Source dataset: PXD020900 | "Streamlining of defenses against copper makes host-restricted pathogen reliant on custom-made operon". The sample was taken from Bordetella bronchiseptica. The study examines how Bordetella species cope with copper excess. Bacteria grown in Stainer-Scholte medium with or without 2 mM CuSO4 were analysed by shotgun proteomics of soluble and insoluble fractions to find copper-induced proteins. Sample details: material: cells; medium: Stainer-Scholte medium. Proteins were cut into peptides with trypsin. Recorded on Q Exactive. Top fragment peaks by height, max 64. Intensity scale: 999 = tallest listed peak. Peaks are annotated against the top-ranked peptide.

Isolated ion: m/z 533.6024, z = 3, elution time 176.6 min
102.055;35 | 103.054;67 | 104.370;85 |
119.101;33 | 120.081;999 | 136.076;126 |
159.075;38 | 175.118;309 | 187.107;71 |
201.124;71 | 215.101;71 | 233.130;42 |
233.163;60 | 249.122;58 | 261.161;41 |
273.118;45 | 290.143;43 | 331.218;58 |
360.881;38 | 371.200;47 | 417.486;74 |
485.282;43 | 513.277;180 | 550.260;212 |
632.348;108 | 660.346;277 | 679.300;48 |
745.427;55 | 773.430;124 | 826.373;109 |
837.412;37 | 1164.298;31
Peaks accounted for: {"y1 +R": 175.118, "y2 +D": 290.143, "y4 +PY": 550.260, "y5 +E": 679.300, "y6 +F": 826.373, "b3 +RVD": 371.200, "b5 +AA": 513.277, "b6 +F": 660.346, "b7 +L": 773.430, "y2-17": 273.118, "b2-17(2+)": 120.081, "a5": 485.282, "a6": 632.348, "internal VD-28": 187.107, "internal VD": 215.101, "internal FL-28": 233.163, "internal FL": 261.161, "Imm-E": 102.055, "Imm-Y": 136.076}
Best candidate: RVDAAFLFEPYDR, 99%
Modifications: none
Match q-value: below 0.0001
Source protein: NMT1/THI5-like protein (L490_2849, A0ABR4RBE6)
Position in protein: 174-186
Protein's organism: Bordetella bronchiseptica